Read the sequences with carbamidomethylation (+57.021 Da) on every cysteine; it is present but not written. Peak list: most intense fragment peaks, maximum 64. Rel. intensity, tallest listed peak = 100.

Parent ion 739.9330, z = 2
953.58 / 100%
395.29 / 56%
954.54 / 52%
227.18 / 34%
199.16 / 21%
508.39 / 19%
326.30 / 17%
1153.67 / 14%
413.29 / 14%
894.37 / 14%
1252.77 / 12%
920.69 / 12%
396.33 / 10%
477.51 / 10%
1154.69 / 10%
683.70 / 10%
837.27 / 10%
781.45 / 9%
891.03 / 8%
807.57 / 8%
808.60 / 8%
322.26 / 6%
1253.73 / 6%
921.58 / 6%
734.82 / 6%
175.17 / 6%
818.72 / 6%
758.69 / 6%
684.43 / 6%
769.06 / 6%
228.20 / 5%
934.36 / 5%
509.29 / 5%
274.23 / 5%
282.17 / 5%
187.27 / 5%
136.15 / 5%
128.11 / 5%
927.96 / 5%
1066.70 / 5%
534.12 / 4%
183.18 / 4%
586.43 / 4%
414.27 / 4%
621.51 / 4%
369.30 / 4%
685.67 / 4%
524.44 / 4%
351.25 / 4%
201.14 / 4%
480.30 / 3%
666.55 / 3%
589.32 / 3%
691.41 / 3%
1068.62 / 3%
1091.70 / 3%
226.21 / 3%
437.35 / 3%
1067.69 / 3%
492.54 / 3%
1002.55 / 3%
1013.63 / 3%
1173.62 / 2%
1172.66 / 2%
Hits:
1. [Delta:H(2)C(2)]-TVVSIPNGPSALAVK: 90%
Mods: an acetaldehyde adduct on the N-terminus; Calculated mass: 1477.8504 Da; Precursor mass error: +0.7 ppm; Explained intensity: 62%; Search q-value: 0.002; Residues the ladder does not order: P6-K15
Peak labels:
953.58 / 100% (y10)
395.29 / 56% (b4-H2O)
954.54 / 52% (y10 iso1)
227.18 / 34% (b2)
199.16 / 21% (a2)
508.39 / 19% (b5-H2O)
326.30 / 17% (b3)
1153.67 / 14% (y12)
413.29 / 14% (b4)
894.37 / 14% (?)
1252.77 / 12% (y13)
920.69 / 12% (?)
396.33 / 10% (b4-H2O iso1)
477.51 / 10% (y10++)
1154.69 / 10% (y12 iso1)
683.70 / 10% (?)
837.27 / 10% (?)
781.45 / 9% (?)
891.03 / 8% (?)
807.57 / 8% (?)
808.60 / 8% (?)
322.26 / 6% (?)
1253.73 / 6% (y13 iso1)
921.58 / 6% (?)
734.82 / 6% (?)
175.17 / 6% (?)
818.72 / 6% (?)
758.69 / 6% (?)
684.43 / 6% (?)
769.06 / 6% (?)
228.20 / 5% (?)
934.36 / 5% (?)
509.29 / 5% (?)
274.23 / 5% (?)
282.17 / 5% (?)
187.27 / 5% (?)
136.15 / 5% (?)
128.11 / 5% (b1)
927.96 / 5% (?)
1066.70 / 5% (y11)
534.12 / 4% (?)
183.18 / 4% (?)
586.43 / 4% (?)
414.27 / 4% (b4 iso1)
621.51 / 4% (?)
369.30 / 4% (?)
685.67 / 4% (?)
524.44 / 4% (?)
351.25 / 4% (?)
201.14 / 4% (?)
480.30 / 3% (?)
666.55 / 3% (?)
589.32 / 3% (?)
691.41 / 3% (?)
1068.62 / 3% (?)
1091.70 / 3% (?)
226.21 / 3% (?)
437.35 / 3% (?)
1067.69 / 3% (y11 iso1)
492.54 / 3% (?)
1002.55 / 3% (?)
1013.63 / 3% (?)
1173.62 / 2% (?)
1172.66 / 2% (?)

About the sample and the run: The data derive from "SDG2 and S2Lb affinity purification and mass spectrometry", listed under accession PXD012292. Source species: Arabidopsis thaliana. Affinity purification-mass spectrometry was used to identify proteins interacting with the Arabidopsis histone H3K4 methyltransferase SDG2 and the COMPASS-like subunit S2Lb. Immunoprecipitates from myc-SDG2 and S2Lb-GFP expressing seedlings were compared with wild-type seedling controls across biological replicates. Conditions of this sample: material: seedlings; time: 10 days old. The protease here was trypsin. Spectra were acquired on Orbitrap Fusion. MS2 resolution: low (0.5 m/z tolerance).